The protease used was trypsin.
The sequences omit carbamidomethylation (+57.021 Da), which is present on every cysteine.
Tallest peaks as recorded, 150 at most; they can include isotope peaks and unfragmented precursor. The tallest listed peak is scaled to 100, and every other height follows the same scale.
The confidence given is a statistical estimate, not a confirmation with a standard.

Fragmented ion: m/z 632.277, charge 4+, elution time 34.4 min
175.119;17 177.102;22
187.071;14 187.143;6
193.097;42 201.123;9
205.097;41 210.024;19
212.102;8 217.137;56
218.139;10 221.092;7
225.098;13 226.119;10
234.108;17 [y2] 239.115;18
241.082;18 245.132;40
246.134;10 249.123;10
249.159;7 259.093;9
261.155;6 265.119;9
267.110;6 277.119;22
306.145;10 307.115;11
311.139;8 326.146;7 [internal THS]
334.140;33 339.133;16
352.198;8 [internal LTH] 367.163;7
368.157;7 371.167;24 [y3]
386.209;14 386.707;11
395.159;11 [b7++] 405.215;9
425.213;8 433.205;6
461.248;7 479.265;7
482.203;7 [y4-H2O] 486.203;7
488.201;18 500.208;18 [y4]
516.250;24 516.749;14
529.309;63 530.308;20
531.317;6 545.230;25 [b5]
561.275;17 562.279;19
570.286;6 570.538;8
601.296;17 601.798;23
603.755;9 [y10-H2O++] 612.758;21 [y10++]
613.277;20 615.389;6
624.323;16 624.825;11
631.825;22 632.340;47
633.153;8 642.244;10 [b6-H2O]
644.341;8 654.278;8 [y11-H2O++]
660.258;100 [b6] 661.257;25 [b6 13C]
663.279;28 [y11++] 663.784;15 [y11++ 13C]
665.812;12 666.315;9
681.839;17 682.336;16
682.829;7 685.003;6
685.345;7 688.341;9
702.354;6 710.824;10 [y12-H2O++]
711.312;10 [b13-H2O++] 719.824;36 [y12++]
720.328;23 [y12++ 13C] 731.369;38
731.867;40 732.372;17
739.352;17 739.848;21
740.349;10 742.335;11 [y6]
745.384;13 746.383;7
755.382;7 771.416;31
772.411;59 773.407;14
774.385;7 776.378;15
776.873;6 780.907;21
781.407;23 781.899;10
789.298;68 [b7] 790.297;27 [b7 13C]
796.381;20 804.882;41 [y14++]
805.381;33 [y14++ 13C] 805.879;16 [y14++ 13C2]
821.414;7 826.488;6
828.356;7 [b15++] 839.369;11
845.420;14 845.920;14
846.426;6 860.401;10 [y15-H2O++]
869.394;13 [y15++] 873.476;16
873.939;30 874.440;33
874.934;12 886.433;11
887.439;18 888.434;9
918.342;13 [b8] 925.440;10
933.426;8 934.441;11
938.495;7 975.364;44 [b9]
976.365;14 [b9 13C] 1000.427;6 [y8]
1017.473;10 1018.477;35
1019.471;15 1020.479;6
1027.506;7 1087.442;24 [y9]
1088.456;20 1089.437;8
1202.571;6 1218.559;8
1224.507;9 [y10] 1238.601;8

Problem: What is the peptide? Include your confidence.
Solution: TRDDGDEEGLLTHSEEELEHSQ
Assignment confidence: 0.99

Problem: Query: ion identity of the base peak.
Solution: The peak at m/z 660.258 belongs to b6, i.e. the first 6 residues (TRDDGD), charge 1+.

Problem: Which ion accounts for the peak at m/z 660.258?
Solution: The m/z 660.258 peak is b6, meaning the first 6 residues (TRDDGD), charge 1+.